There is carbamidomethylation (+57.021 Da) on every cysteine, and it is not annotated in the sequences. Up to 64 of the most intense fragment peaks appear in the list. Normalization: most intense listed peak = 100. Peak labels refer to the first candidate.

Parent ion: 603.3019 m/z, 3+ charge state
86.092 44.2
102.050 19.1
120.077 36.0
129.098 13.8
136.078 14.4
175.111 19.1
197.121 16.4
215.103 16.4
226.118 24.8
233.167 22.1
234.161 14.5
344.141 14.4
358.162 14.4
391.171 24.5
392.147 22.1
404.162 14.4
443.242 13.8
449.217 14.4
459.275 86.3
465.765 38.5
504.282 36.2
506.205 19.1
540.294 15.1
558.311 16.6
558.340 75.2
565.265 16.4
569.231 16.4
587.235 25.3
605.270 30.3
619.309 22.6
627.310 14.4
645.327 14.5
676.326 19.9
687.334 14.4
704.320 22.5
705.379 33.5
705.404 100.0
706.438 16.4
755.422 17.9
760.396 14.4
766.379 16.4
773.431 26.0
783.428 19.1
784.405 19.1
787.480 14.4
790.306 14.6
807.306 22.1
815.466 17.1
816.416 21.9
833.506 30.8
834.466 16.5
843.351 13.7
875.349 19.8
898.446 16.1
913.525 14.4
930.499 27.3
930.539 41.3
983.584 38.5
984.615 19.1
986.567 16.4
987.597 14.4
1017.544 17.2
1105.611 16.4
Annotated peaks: y4 (459.275), y5 (558.340), y6 (705.404), y8 (930.499), y8(2+) (465.765), y9 (1017.544), b2 (215.103), b3 (344.141), b6 (704.320), b5-H2O (587.235), a6 (676.326), internal-DEF (392.147)
Best candidate: VDEFNVSSPQFVGNLR
Probability: 0.99
Runners-up: none
Modified residues: none; Chemical formula: C80H122N22O26; Error: -3.4 ppm; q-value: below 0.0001; Protein's organism: Homo sapiens; Precursor neutral mass: 1806.884 Da

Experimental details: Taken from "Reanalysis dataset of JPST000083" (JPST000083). Origin (species): Homo sapiens. Conditions of this sample: strain: 414C2 induced pluripotent stem cell line; material: cells. Cleaved with trypsin. Measurements were performed with TripleTOF 5600 as the instrument.